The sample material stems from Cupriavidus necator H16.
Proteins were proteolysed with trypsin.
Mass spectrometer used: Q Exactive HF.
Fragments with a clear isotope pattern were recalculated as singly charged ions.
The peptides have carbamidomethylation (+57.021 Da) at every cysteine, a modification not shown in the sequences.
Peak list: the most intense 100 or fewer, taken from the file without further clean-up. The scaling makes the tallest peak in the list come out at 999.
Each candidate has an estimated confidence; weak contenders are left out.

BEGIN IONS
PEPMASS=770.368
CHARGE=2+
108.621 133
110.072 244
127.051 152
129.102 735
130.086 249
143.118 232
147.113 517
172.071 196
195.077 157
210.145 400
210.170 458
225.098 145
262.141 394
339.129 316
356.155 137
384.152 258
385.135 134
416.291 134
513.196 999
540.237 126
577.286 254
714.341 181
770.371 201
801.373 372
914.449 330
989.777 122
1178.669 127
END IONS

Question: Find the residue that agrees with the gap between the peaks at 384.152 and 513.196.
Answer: The gap amounts to 129.044; the matching residue is glutamate (E) at residue mass 129.043.

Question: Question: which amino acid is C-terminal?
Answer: Lysine, i.e. K.

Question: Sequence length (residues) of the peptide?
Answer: 14 residues long.

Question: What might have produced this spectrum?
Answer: (pyro)-QTGNELLSHSEVDK, very high, 99%

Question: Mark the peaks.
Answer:
110.072 imm H
129.102 y1-H2O
130.086 y1-NH3
147.113 y1
172.071 GN internal
195.077 b2-H2O
225.098 SH internal
262.141 y2
356.155 a4
384.152 b4
513.196 b5
577.286 y5
714.341 y6
770.371 prec++
801.373 y7
914.449 y8

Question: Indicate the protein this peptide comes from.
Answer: Predicted redox protein, regulator of disulfide-bond formation (H16_A2760, Q0K832), residues 53 to 66.

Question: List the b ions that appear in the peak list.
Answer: b4 and b5.